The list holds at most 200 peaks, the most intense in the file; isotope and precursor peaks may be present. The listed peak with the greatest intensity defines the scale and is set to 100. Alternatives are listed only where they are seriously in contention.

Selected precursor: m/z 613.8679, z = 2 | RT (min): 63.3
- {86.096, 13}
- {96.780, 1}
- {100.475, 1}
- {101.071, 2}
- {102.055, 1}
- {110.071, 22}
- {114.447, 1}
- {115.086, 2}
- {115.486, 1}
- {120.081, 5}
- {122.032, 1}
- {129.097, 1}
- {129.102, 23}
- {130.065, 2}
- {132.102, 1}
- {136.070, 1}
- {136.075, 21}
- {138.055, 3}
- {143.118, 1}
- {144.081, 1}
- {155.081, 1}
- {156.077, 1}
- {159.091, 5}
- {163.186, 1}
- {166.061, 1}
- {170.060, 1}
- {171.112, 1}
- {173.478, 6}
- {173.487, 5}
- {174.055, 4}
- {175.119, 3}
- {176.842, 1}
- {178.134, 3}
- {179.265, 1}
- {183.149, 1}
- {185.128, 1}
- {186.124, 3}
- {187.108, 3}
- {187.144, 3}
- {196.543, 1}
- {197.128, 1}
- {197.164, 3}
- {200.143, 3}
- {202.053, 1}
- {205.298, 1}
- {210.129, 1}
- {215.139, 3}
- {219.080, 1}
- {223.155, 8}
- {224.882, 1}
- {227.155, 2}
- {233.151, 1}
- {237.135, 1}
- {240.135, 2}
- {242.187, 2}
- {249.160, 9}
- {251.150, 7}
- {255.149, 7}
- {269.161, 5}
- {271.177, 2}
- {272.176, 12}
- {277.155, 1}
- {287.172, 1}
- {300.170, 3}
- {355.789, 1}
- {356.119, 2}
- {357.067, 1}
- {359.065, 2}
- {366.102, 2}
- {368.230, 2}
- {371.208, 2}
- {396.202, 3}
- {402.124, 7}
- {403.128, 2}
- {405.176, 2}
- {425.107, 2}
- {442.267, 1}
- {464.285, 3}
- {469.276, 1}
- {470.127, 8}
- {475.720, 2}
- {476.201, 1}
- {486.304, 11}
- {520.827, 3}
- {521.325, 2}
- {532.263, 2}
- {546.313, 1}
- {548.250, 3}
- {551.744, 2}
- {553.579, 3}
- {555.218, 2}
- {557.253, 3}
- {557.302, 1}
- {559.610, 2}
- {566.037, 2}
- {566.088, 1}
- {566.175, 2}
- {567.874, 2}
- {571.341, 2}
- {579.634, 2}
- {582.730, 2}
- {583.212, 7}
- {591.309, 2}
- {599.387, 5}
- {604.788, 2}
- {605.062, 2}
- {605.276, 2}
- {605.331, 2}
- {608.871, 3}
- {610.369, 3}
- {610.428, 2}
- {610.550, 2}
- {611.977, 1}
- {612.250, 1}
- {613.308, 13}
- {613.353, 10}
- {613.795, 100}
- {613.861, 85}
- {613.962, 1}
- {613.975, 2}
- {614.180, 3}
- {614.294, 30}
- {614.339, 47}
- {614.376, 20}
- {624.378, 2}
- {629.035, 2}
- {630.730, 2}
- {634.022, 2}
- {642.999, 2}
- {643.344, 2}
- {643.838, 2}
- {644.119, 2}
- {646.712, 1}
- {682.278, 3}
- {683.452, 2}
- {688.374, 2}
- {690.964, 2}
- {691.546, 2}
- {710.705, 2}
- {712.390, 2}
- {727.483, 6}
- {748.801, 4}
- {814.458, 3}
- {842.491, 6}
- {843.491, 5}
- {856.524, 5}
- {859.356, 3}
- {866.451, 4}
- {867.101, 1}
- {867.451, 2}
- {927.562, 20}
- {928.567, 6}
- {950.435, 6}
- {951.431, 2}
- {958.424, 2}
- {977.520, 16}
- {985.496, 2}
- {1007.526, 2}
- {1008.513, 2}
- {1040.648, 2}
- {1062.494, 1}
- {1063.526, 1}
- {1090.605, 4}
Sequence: WLAEKLPTLR (99%)
Mods: none
Theoretical neutral mass: 1225.7183 Da
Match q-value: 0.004
Protein: Cytoskeleton-associated protein 5 (CKAP5, Q14008)
Protein positions: 1001-1010
Peak identities: 927.562 -> y8; 86.096 -> Imm-L/I; 272.176 -> a2; 486.304 -> y4; 727.483 -> y6; 928.567 -> y8 M+1; 599.387 -> y5; 856.524 -> y7; 159.091 -> Imm-W; 300.170 -> b2; 464.285 -> y8++; 520.827 -> y9++; 175.119 -> y1; 371.208 -> b3; 1040.648 -> y9; 271.177 -> y2-NH3; 521.325 -> y9++ M+1; 469.276 -> y4-NH3; 442.267 -> internal LAEK; 102.055 -> Imm-E
Looks chimeric with: HLYGFPQPRL (2+), giving 132.102 -> y1; 251.150 -> b2; 610.369 -> y5; 814.458 -> y7; 977.520 -> y8; 1090.605 -> y9

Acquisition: Sample from Homo sapiens. The sample: run type: fraction series; strain: SK-N-MC expressing HLA-A*02:01; material: cells; health: Ewing sarcoma; treatment: interferon gamma; dose: 100 IU/mL; time: 24 h; extract: HLA class I peptides (bb7.2 immunoprecipitation); fraction: 4. Protease digestion: not performed. Instrument: Orbitrap Fusion; fragmentation: HCD.